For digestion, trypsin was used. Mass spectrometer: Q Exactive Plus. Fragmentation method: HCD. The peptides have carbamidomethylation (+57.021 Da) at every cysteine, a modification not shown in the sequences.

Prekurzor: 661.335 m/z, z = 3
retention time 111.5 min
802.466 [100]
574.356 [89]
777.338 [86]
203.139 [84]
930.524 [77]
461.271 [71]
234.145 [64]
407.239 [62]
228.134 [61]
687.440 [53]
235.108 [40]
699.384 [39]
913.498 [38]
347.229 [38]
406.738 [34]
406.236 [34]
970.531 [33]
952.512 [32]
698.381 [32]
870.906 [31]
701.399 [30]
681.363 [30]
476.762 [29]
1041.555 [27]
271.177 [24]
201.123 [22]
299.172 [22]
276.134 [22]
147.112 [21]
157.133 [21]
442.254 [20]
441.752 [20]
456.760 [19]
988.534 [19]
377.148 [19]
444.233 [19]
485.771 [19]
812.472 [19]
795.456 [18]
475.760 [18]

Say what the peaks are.
y1 at 147.112, internal LS at 201.123, b3 at 228.134, y2 at 234.145, internal SF at 235.108, a4 at 271.177, internal FQ at 276.134, b4 at 299.172, y3 at 347.229, y8-H2O++ at 456.760, y4 at 461.271, y5 at 574.356, y6 at 687.440, b8 at 777.338, y7 at 802.466, y8-NH3 at 913.498, y8 at 930.524, y9-NH3 at 1041.555

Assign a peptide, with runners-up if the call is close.
IGGASFEDFQQDLLNLSK (confidence 99%)

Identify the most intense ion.
Assignment for m/z 802.466: y7, i.e. the last 7 residues (DLLNLSK), charge 1+.